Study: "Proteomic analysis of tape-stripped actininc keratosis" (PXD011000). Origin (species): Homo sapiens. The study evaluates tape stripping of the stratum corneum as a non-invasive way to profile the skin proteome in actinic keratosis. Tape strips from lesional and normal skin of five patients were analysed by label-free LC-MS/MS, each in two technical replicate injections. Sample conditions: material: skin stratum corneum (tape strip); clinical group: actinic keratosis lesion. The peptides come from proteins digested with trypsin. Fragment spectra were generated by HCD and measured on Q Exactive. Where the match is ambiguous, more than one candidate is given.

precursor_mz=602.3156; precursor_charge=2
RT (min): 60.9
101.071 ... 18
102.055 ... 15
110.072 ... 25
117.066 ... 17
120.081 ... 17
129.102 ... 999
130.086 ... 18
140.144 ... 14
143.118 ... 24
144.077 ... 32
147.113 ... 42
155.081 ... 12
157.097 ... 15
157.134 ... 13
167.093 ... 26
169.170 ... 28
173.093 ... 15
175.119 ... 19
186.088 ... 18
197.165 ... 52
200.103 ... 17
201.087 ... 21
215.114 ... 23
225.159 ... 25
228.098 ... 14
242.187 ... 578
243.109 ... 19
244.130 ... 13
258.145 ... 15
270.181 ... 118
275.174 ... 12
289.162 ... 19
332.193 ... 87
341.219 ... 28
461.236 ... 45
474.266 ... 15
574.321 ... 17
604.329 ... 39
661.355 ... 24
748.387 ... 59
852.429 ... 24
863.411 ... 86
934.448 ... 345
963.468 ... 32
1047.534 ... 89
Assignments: y1+ at 147.113 | y2+ at 275.174 | y3+ at 332.193 | y4+ at 461.236 | y5+ at 574.321 | y6+ at 661.355 | y7+ at 748.387 | y8+ at 863.411 | y9+ at 934.448 | y10+ at 1047.534 | b1+ at 157.097 | b2+ at 270.181 | b3+ at 341.219 | y1-NH3+ at 130.086 | y2-NH3+ at 258.145 | a1+ at 129.102 | a2+ at 242.187 | int(GQ) at 186.088 | Imm-Q at 101.071 | Imm-E at 102.055
First choice: (+57.02)-VLADSSLEGQK (prob. 0.90)
Molecular formula: C50H86N14O20
Calculated monoisotopic mass: 1202.6143 Da
Precursor mass error: +2.0 ppm
Bonds covered: 10 of 10
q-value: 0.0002
Protein: Isoform 2 of Serpin B12 (SERPINB12, Q96P63-2)
Location: 82-92
Order not shown by the fragments: none